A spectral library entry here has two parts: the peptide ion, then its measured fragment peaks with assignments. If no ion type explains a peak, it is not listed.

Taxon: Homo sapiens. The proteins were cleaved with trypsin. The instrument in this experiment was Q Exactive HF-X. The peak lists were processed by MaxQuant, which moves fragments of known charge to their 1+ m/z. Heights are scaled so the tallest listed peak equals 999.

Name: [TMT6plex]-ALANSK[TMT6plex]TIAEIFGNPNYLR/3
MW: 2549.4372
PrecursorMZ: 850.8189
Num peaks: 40
102.055 54 immonium E
120.081 210 immonium F
136.076 196 immonium Y
158.093 48 y1-17
175.120 358 y1
212.104 112 int NP
230.171 999 whole tag
273.213 129 a1
288.204 46 y2
301.209 267 b1
375.168 74 int PNY
386.298 50 a2
414.293 166 b2
485.330 103 b3
599.374 71 b4
645.338 65 y5-17
662.365 113 y5
833.429 93 y7
980.500 138 y8
1015.670 52 a6
1043.665 119 b6
1093.583 112 y9
1116.719 81 a7
1144.714 222 b7
1222.624 75 y10
1229.803 109 a8
1257.798 172 b8
1293.662 169 y11
1328.835 173 b9
1406.748 80 y12
1429.884 70 a10
1457.879 436 b10
1507.795 80 y13
1570.964 154 b11
1718.030 54 b12
1775.054 84 b13
1889.099 105 b14
2066.129 42 y16
2137.166 50 y17
2550.457 618 precursor
Conf.: 0.99

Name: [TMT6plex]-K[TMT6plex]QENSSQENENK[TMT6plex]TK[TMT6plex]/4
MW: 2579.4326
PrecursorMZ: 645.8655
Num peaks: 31
230.171 130 whole tag
376.276 40 y1
477.324 42 y2
559.434 31 a1
587.429 31 b1
687.493 14 a2
715.487 26 b2
816.536 38 a3
834.580 10 y3
844.531 50 b3
930.581 17 a4
948.626 50 y4
958.573 43 b4
1017.612 25 a5
1045.606 30 b5
1077.668 12 y5
1104.644 23 a6
1132.638 30 b6
1191.714 39 y6
1232.702 18 a7
1242.682 14 b7-18
1260.698 40 b7
1320.755 24 y7
1389.741 46 b8
1503.783 29 b9
1535.846 27 y9
1632.827 21 b10
1736.922 27 y11
1746.869 11 b11
2104.127 13 b12
2580.446 999 precursor
Conf.: 0.99

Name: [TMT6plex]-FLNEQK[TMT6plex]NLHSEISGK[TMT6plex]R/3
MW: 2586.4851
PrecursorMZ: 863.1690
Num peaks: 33
110.072 14 immonium H
175.119 58 y1
230.171 193 whole tag
349.244 38 a1
377.239 70 b1
490.324 33 b2
604.367 23 b3
676.432 23 y4
705.415 13 a4
733.409 31 b4
789.516 45 y5
861.468 13 b5
918.558 19 y6
988.567 14 y7-17
1005.592 65 y7
1142.650 70 y8
1218.728 16 b6
1255.734 25 y9
1304.773 18 a7
1332.771 97 b7
1369.774 21 y10
1417.860 53 a8
1445.855 43 b8
1554.919 32 a9
1582.914 41 b9
1727.031 14 y11
1855.098 27 y12
1984.136 14 y13
2081.156 12 y14-17
2098.181 34 y14
2194.237 11 y15-17
2211.266 46 y15
2587.498 999 precursor
Conf.: 0.99

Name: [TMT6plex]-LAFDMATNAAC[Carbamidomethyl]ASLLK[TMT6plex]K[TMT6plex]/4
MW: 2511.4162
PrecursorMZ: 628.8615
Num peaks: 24
104.053 253 immonium M
120.081 269 immonium F
133.043 97 immonium C(cam)
216.099 110 int TN
230.171 608 whole tag
343.255 126 b1
376.277 298 y1
414.293 139 b2
561.363 117 b3
676.389 999 b4
733.537 188 y2
807.430 439 b5
846.621 237 y3
878.468 247 b6
959.705 143 y4
961.505 146 b7-18
979.516 94 b7
1046.738 452 y5
1117.776 511 y6
1164.597 114 b9
1277.807 618 y7
1348.843 448 y8
1419.882 150 y9
1533.926 89 y10
Conf.: 0.99

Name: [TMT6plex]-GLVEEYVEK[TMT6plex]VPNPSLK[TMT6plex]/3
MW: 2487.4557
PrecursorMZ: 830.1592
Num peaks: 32
136.076 126 immonium Y
212.103 126 int PN
230.171 991 whole tag
287.194 160 b1
372.282 107 a2
376.277 337 y1
400.277 222 b2
471.351 49 a3
489.361 130 y2
499.345 163 b3
576.393 57 y3
586.378 51 int VEK[TMT6plex]
628.389 138 b4
673.446 604 y4
757.432 200 b5
787.490 85 y5
884.543 789 y6
892.500 37 a6
920.496 171 b6
983.612 89 y7
1019.565 127 b7
1148.606 172 b8
1340.871 94 y8
1469.914 45 y9
1477.871 271 a9
1505.866 999 b9
1576.939 306 a10
1604.935 543 b10
1732.051 57 y11
1788.036 41 a12
1816.031 179 b12
2488.470 900 precursor
Conf.: 0.99